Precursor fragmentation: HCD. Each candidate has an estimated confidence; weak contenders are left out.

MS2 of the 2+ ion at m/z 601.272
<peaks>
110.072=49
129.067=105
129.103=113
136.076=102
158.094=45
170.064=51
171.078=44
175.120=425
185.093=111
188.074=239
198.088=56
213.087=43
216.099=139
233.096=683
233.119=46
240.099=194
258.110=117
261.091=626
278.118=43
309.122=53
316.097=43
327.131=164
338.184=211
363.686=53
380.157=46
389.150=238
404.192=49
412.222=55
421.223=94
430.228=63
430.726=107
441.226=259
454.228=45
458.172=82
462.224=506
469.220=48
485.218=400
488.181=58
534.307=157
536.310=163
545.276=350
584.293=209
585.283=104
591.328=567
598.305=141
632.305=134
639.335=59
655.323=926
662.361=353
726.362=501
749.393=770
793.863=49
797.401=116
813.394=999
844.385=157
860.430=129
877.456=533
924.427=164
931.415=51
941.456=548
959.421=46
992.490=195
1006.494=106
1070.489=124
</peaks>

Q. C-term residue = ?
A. Arginine (R).

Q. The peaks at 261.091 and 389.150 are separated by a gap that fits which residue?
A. Between the peaks lies a gap of 128.059, matching glutamine (Q), for which the residue mass is 128.059.

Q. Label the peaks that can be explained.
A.
813.394 y7
655.323 y5
749.393 y7-CH4SO
233.096 a2
261.091 b2
591.328 y5-CH4SO
941.456 y8
877.456 y8-CH4SO
462.224 y8-H2O(2+)
726.362 y6
175.120 y1
485.218 y3
662.361 y6-CH4SO
389.150 b3
338.184 y2
240.099 internal-EQ-H2O
924.427 y8-NH3
534.307 y4-CH4SO
598.305 y4
216.099 internal-QS
1070.489 y9
258.110 internal-EQ
1006.494 y9-CH4SO
129.067 internal-AG
136.076 immonium Y
421.223 y3-CH4SO
458.172 b4-H2O
198.088 internal-QS-H2O
363.686 y6(2+)
158.094 y1-NH3

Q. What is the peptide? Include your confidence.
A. MEQSAGIM[+15.9949]YR
Confidence: very high

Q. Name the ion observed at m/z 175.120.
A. The ion y1 accounts for m/z 175.120: the last residue (R), charge 1+.

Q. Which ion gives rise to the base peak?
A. m/z 813.394 is assigned as y7, that is, the last 7 residues (SAGIMYR), charge 1+.